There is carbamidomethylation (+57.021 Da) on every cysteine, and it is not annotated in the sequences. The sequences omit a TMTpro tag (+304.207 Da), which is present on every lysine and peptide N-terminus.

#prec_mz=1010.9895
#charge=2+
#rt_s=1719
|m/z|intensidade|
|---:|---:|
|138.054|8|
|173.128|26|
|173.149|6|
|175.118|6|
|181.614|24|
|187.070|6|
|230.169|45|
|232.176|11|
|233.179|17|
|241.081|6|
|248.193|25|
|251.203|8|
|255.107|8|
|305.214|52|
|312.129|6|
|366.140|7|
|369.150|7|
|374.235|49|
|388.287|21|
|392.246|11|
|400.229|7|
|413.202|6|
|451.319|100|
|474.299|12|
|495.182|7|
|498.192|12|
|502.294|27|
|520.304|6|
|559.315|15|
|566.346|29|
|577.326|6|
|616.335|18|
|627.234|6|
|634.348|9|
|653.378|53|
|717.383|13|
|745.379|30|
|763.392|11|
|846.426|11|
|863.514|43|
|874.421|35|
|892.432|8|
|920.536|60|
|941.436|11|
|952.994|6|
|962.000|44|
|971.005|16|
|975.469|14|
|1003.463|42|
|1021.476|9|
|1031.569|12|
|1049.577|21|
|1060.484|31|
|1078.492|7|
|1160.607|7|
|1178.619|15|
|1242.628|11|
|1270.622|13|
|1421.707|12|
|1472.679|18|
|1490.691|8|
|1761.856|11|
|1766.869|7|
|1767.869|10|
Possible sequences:
  S(ph)QGGEEEGPLSDK	99%
Modified residues: phosphorylation on S1
Molecular formula: C69[13C]14H136N17[15N]4O34P
Monoisotopic mass: 2019.9647 Da
Mass error: -0.1 ppm
Intensity explained: 57%
From protein: Repressor of RNA polymerase III transcription MAF1 homolog (MAF1, Q9H063)
Position in protein: 75-87
Fragment assignments: 187.070 -> int GE | 305.214 -> cleaved tag | 413.202 -> int PLSD | 451.319 -> y1 | 502.294 -> b2-98 | 559.315 -> b3-98 | 566.346 -> y2 | 616.335 -> b4-98 | 653.378 -> y3 | 745.379 -> b5-98 | 863.514 -> y5 | 874.421 -> b6-98 | 920.536 -> y6 | 962.000 -> parent-98^2+ | 1003.463 -> b7-98 | 1031.569 -> y7-18 | 1049.577 -> y7 | 1060.484 -> b8-98 | 1160.607 -> y8-18 | 1178.619 -> y8 | 1270.622 -> b10-98 | 1421.707 -> y11 | 1472.679 -> b12-98

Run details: The sample analysed here came from Homo sapiens. Sample details: strain: RPE1; material: cells; tmt mix: wild type and Cdh1 mutant, barasertib and untreated. Protein cleavage by trypsin. Fragmentation was carried out by HCD, with Orbitrap Eclipse as the instrument.